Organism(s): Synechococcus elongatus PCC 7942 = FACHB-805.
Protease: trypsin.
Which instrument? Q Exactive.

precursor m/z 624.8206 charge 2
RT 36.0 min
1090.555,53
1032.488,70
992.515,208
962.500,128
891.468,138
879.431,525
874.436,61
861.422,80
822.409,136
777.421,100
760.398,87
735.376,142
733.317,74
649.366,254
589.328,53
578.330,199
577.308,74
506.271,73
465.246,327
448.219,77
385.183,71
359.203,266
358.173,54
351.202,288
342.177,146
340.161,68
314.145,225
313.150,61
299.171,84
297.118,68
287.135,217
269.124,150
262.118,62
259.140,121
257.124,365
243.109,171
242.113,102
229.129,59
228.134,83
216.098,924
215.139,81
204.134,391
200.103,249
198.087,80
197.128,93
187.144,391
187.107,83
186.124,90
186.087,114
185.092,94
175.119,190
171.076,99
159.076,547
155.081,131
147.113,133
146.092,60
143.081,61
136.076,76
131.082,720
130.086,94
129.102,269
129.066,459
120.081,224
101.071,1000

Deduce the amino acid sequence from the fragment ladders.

The precursor has m/z 624.8206 and charge 2+, which gives a neutral mass of 1247.627 Da.

The y ions, taken from the C-terminus, build up from water plus a proton (19.018):
y1 147.113: +128.095 = K
y2 204.134: +57.021 = G
y3 351.202: +147.068 = F
y4 465.246: +114.044 = N
y5 578.330: +113.084 = L/I
y6 649.366: +71.036 = A
y7 777.421: +128.055 = Q
y8 891.468: +114.047 = N
y9 962.500: +71.032 = A
y(n) 1090.555: +128.055 = a gap that may be Q, or A + G (this step gives no order)
Subtract the last y ion from the whole peptide (MH+): 158.08 = a gap that may be A + S, or G + T (this step gives no order)

b series, read from the N-terminus, starting from a proton (1.007):
b2 159.076: +158.069 = a gap that may be A + S, or G + T (this step gives no order)
b3 216.098: +57.022 = G
b4 287.135: +71.037 = A
b5 358.173: +71.038 = A

Reading, N- to C-terminus: {158.069}GAANQALNFGK (unresolved stretches are given as masses). L = Leu or Ile.

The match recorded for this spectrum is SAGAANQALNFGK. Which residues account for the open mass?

158.069 Da is SA, whose residues add up to 158.069.
Peptide mass: 1247.626 Da (calculated).

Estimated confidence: 99%
Peak annotations:
* 101.071 = immonium Q
* 120.081 = immonium F
* 129.066 = AG internal
* 129.102 = y1-18
* 130.086 = y1-17
* 131.082 = a2
* 143.081 = AA internal
* 147.113 = y1
* 159.076 = b2
* 186.087 = AN internal
* 186.124 = y2-18
* 187.107 = y2-17
* 198.087 = b3-18
* 200.103 = QA internal
* 204.134 = y2
* 216.098 = b3
* 228.134 = LN internal
* 243.109 = NQ internal
* 257.124 = AAN internal
* 259.140 = a4
* 262.118 = NF internal
* 269.124 = b4-18
* 287.135 = b4
* 299.171 = ALN internal
* 314.145 = ANQ internal
* 340.161 = b5-18
* 351.202 = y3
* 358.173 = b5
* 385.183 = AANQ internal
* 448.219 = y4-17
* 465.246 = y4
* 578.330 = y5
* 649.366 = y6
* 760.398 = y7-17
* 777.421 = y7
* 874.436 = y8-17
* 891.468 = y8
* 962.500 = y9
* 1090.555 = y11